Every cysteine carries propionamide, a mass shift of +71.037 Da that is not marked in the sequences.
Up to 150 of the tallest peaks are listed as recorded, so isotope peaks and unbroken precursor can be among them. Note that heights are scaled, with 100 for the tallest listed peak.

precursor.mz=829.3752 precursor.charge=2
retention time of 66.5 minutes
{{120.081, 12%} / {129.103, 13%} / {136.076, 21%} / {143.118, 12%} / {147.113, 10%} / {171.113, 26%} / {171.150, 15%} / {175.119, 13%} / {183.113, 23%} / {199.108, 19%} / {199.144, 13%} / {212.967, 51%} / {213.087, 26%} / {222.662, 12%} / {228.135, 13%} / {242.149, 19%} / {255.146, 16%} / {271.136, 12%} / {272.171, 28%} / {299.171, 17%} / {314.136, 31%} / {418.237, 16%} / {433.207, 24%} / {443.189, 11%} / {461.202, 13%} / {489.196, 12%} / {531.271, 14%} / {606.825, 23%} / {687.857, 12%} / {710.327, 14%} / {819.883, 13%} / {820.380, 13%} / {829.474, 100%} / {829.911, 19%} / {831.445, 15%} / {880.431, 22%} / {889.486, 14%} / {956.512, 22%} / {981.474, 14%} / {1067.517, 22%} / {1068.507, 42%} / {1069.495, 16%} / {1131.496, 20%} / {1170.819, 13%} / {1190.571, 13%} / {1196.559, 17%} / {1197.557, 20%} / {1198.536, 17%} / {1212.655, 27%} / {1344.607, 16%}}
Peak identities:
m/z 1068.51: y10
m/z 314.14: b3
m/z 272.17: y2
m/z 171.11: a2
m/z 433.21: a4
m/z 880.43: y8
m/z 136.08: immonium Y
m/z 1197.56: y11
m/z 199.11: b2
m/z 1344.61: y12
m/z 255.15: y2-17
m/z 710.33: y6
m/z 981.47: y9
m/z 175.12: y1
m/z 461.20: b4
m/z 120.08: immonium F
m/z 489.20: internal-PDFE
m/z 443.19: b4-18
Top candidate: TPDFESTGLYGAM[+15.9949]PR - 0.90
Theoretical neutral mass: 1656.7454 Da; Precursor error: -5.7 ppm; Bond coverage: 9 of 14; Observed mass: 1656.736 Da; Residues whose order the peaks leave open: T1-P2, G8-L9, Y10-M13

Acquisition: In terms of species, the sample is from Bos taurus. Conditions of this sample: strain: German Holstein; material: kidney cortex and medulla; medium: total mixed ration, 15% crude protein. Protein digestion was performed with trypsin. Analysis was carried out on Q Exactive HF.